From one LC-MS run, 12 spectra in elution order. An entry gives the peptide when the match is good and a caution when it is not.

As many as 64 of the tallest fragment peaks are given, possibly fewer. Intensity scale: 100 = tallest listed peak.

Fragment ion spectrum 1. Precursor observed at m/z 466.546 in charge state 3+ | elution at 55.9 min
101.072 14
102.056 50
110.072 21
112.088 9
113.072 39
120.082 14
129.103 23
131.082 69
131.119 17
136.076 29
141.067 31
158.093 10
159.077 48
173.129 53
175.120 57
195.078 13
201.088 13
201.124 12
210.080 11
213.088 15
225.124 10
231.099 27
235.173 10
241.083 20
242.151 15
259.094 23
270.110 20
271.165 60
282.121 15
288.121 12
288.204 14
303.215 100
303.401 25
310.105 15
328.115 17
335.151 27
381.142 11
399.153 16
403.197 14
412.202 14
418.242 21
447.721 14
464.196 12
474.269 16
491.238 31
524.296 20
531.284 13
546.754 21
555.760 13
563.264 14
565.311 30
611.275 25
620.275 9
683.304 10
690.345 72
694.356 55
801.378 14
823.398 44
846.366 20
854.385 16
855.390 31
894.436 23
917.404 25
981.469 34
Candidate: GTEESAEEFDKR, probability 99%
Monoisotopic mass: 1396.6107 Da | Specificity: one end was not made by the enzyme | Order not fixed by the main ion series: G1-T2
Ions assigned:
175.120  y(1)
303.215  y(2)
418.242  y(3)
565.311  y(4)
694.356  y(5)
823.398  y(6)
412.202  y(6)++
894.436  y(7)
447.721  y(7)++
981.469  y(8)
491.238  y(8)++
555.760  y(9)++
620.275  y(10)++
159.077  b(2)
288.121  b(3)
158.093  y(1)-NH3
403.197  y(6)-H2O++
546.754  y(9)-H2O++
611.275  y(10)-H2O++
141.067  b(2)-H2O
270.110  b(3)-H2O
399.153  b(4)-H2O
131.082  a(2)
201.088  AE internal
213.088  TE-H2O internal
231.099  TE internal
241.083  EE-H2O internal
259.094  EE internal
102.056  E immonium
112.088  R-NH3 immonium
120.082  F immonium

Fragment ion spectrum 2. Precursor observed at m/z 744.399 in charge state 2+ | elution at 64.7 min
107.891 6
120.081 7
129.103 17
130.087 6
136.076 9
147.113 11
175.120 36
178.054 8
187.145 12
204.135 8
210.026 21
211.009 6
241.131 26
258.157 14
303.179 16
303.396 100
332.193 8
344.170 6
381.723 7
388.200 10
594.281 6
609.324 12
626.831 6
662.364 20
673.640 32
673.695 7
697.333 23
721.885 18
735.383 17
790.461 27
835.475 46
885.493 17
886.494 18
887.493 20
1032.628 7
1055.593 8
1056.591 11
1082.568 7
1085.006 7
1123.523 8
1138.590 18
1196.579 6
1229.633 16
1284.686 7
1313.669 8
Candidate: TRFYEKPYQVR as its M+1 isotope, probability 99%
Monoisotopic mass: 1485.7728 Da | Order not fixed by the main ion series: T1-R2, Y4-E5, P7-V10
Ions assigned:
175.120  y(1)
662.364  y(5)
790.461  y(6)
1082.568  y(8)
1229.633  y(9)
258.157  b(2)
697.333  b(5)
241.131  b(2)-NH3
388.200  b(3)-NH3
1196.579  b(9)-NH3
735.383  parent-NH3++
120.081  F immonium
136.076  Y immonium

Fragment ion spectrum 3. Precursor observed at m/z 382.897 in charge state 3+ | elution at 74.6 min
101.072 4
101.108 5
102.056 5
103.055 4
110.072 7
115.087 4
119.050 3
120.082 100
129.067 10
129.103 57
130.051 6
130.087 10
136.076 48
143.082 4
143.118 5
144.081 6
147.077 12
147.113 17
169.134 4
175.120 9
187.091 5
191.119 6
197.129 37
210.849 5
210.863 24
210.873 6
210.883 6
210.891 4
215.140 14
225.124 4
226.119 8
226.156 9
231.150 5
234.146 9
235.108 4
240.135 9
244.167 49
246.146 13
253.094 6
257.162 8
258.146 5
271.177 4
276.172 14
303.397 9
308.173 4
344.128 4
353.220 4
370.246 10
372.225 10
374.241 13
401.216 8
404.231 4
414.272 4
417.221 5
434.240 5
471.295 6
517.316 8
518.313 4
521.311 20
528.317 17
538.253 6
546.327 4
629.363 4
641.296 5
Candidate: KQIFTGGGLPK as its M+1 isotope, probability 99%
Monoisotopic mass: 1144.6604 Da | Order not fixed by the main ion series: K1-Q2, G8-L9
Ions assigned:
147.113  y(1)
244.167  y(2)
414.272  y(4)
471.295  y(5)
528.317  y(6)
629.363  y(7)
257.162  b(2)
370.246  b(3)
517.316  b(4)
129.103  y(1)-H2O
130.087  y(1)-NH3
226.156  y(2)-H2O
240.135  b(2)-NH3
353.220  b(3)-NH3
101.108  a(1)
101.072  Q immonium
120.082  F immonium

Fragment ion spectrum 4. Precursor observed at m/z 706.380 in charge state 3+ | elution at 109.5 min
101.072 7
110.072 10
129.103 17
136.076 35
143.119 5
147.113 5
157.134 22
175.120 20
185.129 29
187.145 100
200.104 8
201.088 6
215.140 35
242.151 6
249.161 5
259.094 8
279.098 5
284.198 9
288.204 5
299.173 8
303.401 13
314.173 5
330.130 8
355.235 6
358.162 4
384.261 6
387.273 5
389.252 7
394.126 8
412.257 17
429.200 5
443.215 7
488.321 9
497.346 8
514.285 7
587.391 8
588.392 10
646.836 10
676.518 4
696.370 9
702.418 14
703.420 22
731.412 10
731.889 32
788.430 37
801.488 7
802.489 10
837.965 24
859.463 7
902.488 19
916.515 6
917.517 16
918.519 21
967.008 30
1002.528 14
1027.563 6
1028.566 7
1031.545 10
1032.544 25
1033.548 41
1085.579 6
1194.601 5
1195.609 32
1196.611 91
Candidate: no peptide assigned

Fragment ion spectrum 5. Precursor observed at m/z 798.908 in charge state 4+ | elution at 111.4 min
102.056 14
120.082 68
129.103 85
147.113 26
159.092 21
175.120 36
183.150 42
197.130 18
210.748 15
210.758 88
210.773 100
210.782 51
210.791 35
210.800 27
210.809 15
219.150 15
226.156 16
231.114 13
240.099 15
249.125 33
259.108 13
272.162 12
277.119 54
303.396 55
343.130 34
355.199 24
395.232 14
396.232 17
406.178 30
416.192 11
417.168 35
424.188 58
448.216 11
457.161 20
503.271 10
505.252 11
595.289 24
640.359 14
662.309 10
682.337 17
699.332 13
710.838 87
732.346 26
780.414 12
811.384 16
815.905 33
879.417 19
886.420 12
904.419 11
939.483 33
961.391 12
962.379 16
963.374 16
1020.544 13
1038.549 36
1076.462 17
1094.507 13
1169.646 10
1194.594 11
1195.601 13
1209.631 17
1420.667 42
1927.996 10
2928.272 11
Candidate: EFFVPKEPETEKVPIPTQSQFHFSGER as its M+2 isotope, probability 90%
Monoisotopic mass: 3189.5771 Da | Order not fixed by the main ion series: E1-F2, V4-V13, P14-I15, T17-Q18, S19-Q20, S24-E26
Ions assigned:
175.120  y(1)
448.216  y(4)
595.289  y(5)
732.346  y(6)
879.417  y(7)
1094.507  y(9)
662.309  y(11)++
1420.667  y(12)
710.838  y(12)++
815.905  y(14)++
277.119  b(2)
424.188  b(3)
259.108  b(2)-H2O
406.178  b(3)-H2O
505.252  b(4)-H2O
102.056  a(1)
249.125  a(2)
355.199  PKE internal
120.082  F immonium

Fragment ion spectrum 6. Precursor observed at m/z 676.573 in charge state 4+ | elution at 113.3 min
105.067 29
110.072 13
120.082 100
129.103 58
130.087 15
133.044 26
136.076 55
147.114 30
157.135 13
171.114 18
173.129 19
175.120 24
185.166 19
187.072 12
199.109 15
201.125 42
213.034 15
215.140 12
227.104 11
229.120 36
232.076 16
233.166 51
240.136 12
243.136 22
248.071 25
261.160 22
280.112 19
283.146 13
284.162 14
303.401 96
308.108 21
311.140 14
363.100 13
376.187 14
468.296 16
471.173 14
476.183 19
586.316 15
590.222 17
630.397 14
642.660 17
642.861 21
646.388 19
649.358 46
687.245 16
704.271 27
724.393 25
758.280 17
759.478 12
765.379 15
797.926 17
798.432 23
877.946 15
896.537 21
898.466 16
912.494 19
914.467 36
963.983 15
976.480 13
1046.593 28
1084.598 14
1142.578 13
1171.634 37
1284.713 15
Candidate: SC[+57.0215]DLNNATAC[+57.0215]FYLSGMHISGVQKK as its M+2 isotope, probability 99%
Monoisotopic mass: 2700.2458 Da | Order not fixed by the main ion series: S1-C2, T8-A9, G15-M16, S19-K23
Ions assigned:
147.114  y(1)
646.388  y(6)
759.478  y(7)
896.537  y(8)
1084.598  y(10)
1171.634  y(11)
586.316  y(11)++
1284.713  y(12)
642.861  y(12)++
724.393  y(13)++
797.926  y(14)++
877.946  y(15)++
963.983  y(17)++
248.071  b(2)
363.100  b(3)
476.183  b(4)
590.222  b(5)
704.271  b(6)
129.103  y(1)-H2O
130.087  y(1)-NH3
687.245  b(6)-NH3
758.280  b(7)-NH3
471.173  C[+57.0215]FY internal
110.072  H immonium
120.082  F immonium
133.044  C(cam) immonium
136.076  Y immonium
798.432  y(14)++ isotope

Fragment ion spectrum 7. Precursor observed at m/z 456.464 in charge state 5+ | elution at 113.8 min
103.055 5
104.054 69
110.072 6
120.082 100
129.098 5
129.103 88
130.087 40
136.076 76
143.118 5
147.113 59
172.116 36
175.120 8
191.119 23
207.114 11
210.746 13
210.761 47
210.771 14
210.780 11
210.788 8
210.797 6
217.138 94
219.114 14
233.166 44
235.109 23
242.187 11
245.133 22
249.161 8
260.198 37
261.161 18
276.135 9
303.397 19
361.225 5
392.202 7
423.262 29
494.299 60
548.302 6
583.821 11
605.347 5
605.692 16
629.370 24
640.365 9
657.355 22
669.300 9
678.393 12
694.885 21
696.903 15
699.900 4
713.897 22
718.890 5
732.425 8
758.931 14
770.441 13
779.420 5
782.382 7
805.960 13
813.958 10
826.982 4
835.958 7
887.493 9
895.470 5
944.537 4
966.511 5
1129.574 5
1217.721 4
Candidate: MIFAGLKKPNERGDLIAYLK as its M+1 isotope, probability 99%
Monoisotopic mass: 2276.2715 Da | Order not fixed by the main ion series: M1-I2, G5-K7, P9-D14
Ions assigned:
147.113  y(1)
260.198  y(2)
423.262  y(3)
494.299  y(4)
694.885  y(12)++
758.931  y(13)++
605.692  y(16)+++
629.370  y(17)+++
678.393  y(18)+++
245.133  b(2)
392.202  b(3)
779.420  b(14)++
835.958  b(15)++
129.103  y(1)-H2O
130.087  y(1)-NH3
242.187  y(2)-H2O
217.138  a(2)
191.119  FA-CO internal
207.114  AY-CO internal
219.114  FA internal
233.166  IF-CO internal
235.109  AY internal
261.161  IF internal
276.135  FAG internal
669.300  PNERGD internal
104.054  M immonium
120.082  F immonium
136.076  Y immonium

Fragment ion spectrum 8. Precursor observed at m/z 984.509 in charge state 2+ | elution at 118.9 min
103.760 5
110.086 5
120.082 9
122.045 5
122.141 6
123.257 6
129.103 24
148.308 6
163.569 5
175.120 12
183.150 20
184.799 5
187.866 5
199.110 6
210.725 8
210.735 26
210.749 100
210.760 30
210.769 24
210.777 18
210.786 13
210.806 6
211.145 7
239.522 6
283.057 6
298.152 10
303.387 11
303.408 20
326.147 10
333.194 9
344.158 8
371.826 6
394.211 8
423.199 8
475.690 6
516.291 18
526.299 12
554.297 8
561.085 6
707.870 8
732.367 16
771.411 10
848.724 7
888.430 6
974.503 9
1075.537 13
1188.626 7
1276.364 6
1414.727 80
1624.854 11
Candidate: AGSGAPIPELTEITDNVQR, probability 90%
Monoisotopic mass: 1966.9960 Da | Specificity: one end was not made by the enzyme | Order not fixed by the main ion series: A1-A5, P6-I7, P8-E9, E12-I13, T14-D15, N16-Q18
Ions assigned:
175.120  y(1)
516.291  y(4)
732.367  y(6)
974.503  y(8)
1075.537  y(9)
1188.626  y(10)
1414.727  y(12)
707.870  y(12)++
1624.854  y(14)
344.158  b(5)
554.297  b(7)
326.147  b(5)-H2O
423.199  b(6)-H2O
526.299  a(7)

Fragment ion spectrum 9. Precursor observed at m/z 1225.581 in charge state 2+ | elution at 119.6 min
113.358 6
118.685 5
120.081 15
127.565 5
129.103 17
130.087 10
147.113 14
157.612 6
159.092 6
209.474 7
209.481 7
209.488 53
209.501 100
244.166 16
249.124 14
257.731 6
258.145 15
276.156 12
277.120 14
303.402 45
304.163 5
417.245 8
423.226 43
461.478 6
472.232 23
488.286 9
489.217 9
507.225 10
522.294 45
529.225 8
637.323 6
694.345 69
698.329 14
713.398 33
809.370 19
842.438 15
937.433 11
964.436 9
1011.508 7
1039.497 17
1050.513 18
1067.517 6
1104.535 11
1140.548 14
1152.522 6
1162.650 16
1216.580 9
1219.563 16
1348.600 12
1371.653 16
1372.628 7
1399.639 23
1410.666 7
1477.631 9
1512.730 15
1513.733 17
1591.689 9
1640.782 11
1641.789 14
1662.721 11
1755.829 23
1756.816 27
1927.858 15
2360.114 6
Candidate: WERPEGGGGITC[+57.0215]VLQDGDVFEK as its M+1 isotope, probability 99%
Monoisotopic mass: 2448.1380 Da | Order not fixed by the main ion series: W1-E2, P4-E5, G6-I10, C12-V13
Ions assigned:
147.113  y(1)
276.156  y(2)
423.226  y(3)
522.294  y(4)
637.323  y(5)
694.345  y(6)
809.370  y(7)
937.433  y(8)
1050.513  y(9)
1410.666  y(12)
1067.517  y(20)++
472.232  b(3)
698.329  b(5)
1039.497  b(10)
1140.548  b(11)
1399.639  b(13)
1512.730  b(14)
1640.782  b(15)
1755.829  b(16)
1927.858  b(18)
964.436  b(18)++
129.103  y(1)-H2O
130.087  y(1)-NH3
258.145  y(2)-H2O
1011.508  a(10)
1371.653  a(13)
249.124  FE-CO internal
277.120  FE internal
120.081  F immonium
159.092  W immonium
1513.733  b(14) isotope
1641.789  b(15) isotope

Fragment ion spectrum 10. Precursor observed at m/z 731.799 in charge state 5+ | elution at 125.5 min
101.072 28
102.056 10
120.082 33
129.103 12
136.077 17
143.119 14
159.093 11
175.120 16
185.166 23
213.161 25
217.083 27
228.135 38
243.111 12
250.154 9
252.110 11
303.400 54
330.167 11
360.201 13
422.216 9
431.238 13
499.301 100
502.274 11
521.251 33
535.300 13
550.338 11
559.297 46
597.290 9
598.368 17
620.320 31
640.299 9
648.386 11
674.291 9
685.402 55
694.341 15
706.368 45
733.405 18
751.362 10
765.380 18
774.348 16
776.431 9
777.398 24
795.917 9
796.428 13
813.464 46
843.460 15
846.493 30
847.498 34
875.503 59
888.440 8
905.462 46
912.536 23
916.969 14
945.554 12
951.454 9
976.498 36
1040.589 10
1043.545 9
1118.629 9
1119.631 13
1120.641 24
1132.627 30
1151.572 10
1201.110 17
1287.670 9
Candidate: VLVTHPEVPQEGIDLLKENC[+57.0215]EIVQVQSVPINR as its M+2 isotope, probability 90%
Monoisotopic mass: 3651.9294 Da | Order not fixed by the main ion series: V1-L2, V3-H5, P6-E7, P9-E21, I22-V23, P29-N31
Ions assigned:
175.120  y(1)
499.301  y(4)
250.154  y(4)++
598.368  y(5)
685.402  y(6)
813.464  y(7)
912.536  y(8)
1040.589  y(9)
213.161  b(2)
550.338  b(5)
776.431  b(7)
875.503  b(8)
1201.110  b(21)++
796.428  y(7)-NH3
185.166  a(2)
640.299  PQEGID internal
101.072  Q immonium
102.056  E immonium

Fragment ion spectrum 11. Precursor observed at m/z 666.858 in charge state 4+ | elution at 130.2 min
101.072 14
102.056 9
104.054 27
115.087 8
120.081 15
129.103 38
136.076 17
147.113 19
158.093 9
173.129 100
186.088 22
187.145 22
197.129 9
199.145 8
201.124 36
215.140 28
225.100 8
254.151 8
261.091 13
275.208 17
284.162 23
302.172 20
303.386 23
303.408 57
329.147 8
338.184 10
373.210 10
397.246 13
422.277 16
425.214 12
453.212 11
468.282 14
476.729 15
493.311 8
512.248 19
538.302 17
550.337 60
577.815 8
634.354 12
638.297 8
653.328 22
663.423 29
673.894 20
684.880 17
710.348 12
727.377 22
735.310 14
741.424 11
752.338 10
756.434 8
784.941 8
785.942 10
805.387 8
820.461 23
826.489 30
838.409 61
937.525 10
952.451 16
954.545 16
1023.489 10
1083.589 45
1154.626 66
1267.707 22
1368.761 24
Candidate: SLSHLDGQNAASLTLAEQYIGAFKK as its M+2 isotope, probability 99%
Monoisotopic mass: 2661.3762 Da | Order not fixed by the main ion series: S1-L2, S3-H4
Ions assigned:
147.113  y(1)
275.208  y(2)
422.277  y(3)
493.311  y(4)
550.337  y(5)
663.423  y(6)
826.489  y(7)
954.545  y(8)
1083.589  y(9)
1154.626  y(10)
577.815  y(10)++
1267.707  y(11)
634.354  y(11)++
1368.761  y(12)
684.880  y(12)++
741.424  y(13)++
784.941  y(14)++
820.461  y(15)++
201.124  b(2)
425.214  b(4)
538.302  b(5)
653.328  b(6)
710.348  b(7)
838.409  b(8)
952.451  b(9)
476.729  b(9)++
1023.489  b(10)
512.248  b(10)++
129.103  y(1)-H2O
937.525  y(8)-NH3
173.129  a(2)
158.093  GQ-CO internal
186.088  GQ internal
187.145  LT-CO internal
197.129  LT-H2O internal
215.140  LT internal
225.100  SH internal
284.162  SLT-H2O internal
302.172  SLT internal
329.147  AEQ internal
338.184  LSH internal
373.210  ASLT internal
453.212  SHLD internal
101.072  Q immonium
102.056  E immonium
120.081  F immonium
136.076  Y immonium

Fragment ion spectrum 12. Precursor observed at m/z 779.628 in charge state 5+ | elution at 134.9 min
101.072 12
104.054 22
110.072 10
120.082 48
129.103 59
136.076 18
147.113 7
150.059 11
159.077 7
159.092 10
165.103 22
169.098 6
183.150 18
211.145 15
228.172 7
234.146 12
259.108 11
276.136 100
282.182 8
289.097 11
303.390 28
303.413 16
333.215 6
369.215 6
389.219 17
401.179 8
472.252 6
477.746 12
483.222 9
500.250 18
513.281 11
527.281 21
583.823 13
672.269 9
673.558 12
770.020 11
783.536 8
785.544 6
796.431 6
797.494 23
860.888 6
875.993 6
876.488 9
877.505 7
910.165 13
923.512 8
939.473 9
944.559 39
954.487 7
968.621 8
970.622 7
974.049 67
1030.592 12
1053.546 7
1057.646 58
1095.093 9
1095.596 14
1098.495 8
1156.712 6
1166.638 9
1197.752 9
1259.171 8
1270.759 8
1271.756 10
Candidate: VKGFEAGQHVIPLASGLGTWTTHAVYKEDQLLIVSK as its M+1 isotope, probability 85%; another sequence or form, probability 15%
Monoisotopic mass: 3892.0887 Da | Order not fixed by the main ion series: V1-K2, G3-H9, P12-L13, A14-G16, G18-I33
Ions assigned:
147.113  y(1)
234.146  y(2)
333.215  y(3)
1095.093  y(19)++
1259.171  y(23)++
228.172  b(2)
954.487  b(9)
477.746  b(9)++
1053.546  b(10)
527.281  b(10)++
1166.638  b(11)
583.823  b(11)++
796.431  b(16)++
129.103  y(1)-H2O
211.145  b(2)-NH3
923.512  b(19)-NH3++
282.182  PLA internal
369.215  PLAS internal
101.072  Q immonium
110.072  H immonium
120.082  F immonium
136.076  Y immonium
159.092  W immonium
1095.596  y(19)++ isotope

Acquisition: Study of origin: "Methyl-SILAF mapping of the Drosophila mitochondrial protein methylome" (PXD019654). Source organism: Drosophila melanogaster. The study maps mitochondrial protein methylation in Drosophila larvae using stable isotope labelling of amino acids in flies (methyl-SILAF) on holidic food. These runs appear to test whether folate species contribute methyl groups to proteins: larvae were fed heavy-labelled serine and total lysates were compared with a background run. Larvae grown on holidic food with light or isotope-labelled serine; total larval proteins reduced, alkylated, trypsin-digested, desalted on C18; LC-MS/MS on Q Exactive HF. The digestion used trypsin. How were the ions fragmented? By HCD.